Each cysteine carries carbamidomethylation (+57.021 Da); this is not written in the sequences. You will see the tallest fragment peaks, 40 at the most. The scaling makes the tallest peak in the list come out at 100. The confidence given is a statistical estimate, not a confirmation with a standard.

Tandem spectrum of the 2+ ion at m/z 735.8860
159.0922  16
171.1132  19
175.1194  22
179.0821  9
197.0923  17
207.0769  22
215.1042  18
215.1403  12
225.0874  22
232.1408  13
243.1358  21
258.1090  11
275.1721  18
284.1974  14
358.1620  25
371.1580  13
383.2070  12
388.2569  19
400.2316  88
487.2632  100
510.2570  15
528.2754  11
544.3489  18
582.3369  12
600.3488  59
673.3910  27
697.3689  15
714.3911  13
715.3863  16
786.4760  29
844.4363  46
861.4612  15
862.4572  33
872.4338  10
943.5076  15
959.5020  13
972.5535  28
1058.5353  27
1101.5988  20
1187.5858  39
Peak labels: -
Proposed peptides: not identified
Measured neutral mass: 1469.757 Da

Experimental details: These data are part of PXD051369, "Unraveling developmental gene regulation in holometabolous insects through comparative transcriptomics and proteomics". The sample originates from Bombyx mori. Recorded for this sample: material: whole animal; time: pupa, day 3 post-pupation; stage: pupa. The protein sample was treated with trypsin for digestion. Instrument = Orbitrap Exploris 480; fragmentation = HCD.